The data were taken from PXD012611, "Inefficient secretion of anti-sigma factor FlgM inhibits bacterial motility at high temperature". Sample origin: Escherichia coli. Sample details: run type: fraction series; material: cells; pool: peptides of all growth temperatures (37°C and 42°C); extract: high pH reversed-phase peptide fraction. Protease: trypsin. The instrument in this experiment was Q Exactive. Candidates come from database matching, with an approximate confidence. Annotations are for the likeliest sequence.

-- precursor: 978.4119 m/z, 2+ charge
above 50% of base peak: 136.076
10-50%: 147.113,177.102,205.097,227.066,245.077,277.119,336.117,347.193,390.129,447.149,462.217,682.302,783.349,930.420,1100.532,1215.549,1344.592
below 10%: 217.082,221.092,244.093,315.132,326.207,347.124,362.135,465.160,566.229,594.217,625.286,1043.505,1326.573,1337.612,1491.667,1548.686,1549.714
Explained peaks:
136.076,imm Y
147.113,y1
177.102,int(GF-CO)
205.097,int(GF)
217.082,a2
221.092,int(YG)
227.066,b2-H2O
245.077,b2
277.119,int(FE)
336.117,int(DYG)
347.193,y3
390.129,b3-H2O
447.149,b4-H2O
462.217,y4
465.160,b4
594.217,b5-H2O
625.286,y5
682.302,y6
783.349,y7
930.420,y8
1043.505,y9
1100.532,y10
1215.549,y11
1326.573,y12-H2O
1344.592,y12
1491.667,y13
1548.686,y14
Possible identities:
1. EDYGFEDGLFTGYDAEK (0.99)
Formula: C88H118N18O33
Monoisotopic mass: 1954.8109 Da
Matched intensity: 91%
Backbone bonds with an ion: 14 of 16
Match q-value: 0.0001